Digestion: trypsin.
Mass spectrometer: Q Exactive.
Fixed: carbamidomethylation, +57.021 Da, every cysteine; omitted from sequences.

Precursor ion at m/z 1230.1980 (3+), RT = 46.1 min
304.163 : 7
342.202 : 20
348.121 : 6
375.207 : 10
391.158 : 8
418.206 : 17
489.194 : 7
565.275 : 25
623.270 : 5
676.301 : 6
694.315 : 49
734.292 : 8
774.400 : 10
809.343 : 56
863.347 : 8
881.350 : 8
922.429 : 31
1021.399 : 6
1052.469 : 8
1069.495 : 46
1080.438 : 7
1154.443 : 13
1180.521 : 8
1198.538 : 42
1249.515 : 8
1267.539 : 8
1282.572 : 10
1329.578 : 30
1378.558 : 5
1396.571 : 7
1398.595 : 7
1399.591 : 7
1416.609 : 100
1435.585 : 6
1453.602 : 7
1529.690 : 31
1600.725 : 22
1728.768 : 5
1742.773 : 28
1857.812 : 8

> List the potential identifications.
* YSGTVDEEGTDIEGFADSSQAISMEFLDEFNER - near certain

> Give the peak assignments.
304.163 -> y2, 348.121 -> SME internal, 391.158 -> b4-H2O, 418.206 -> y3, 565.275 -> y4, 623.270 -> b6, 676.301 -> y5-H2O, 694.315 -> y5, 734.292 -> b7-H2O, 809.343 -> y6, 863.347 -> b8-H2O, 881.350 -> b8, 922.429 -> y7, 1021.399 -> b10-H2O, 1052.469 -> y8-NH3, 1069.495 -> y8, 1154.443 -> b11, 1180.521 -> y9-H2O, 1198.538 -> y9, 1249.515 -> b12-H2O, 1267.539 -> b12, 1329.578 -> y10, 1378.558 -> b13-H2O, 1396.571 -> b13, 1398.595 -> y11-H2O, 1399.591 -> y11-NH3, 1416.609 -> y11, 1435.585 -> b14-H2O, 1453.602 -> b14, 1529.690 -> y12, 1600.725 -> y13, 1728.768 -> y14

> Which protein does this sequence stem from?
ZP domain-containing protein (M513_07991, A0A085M1J5), residues 228 to 260; it is shared, with other genes numbering 1.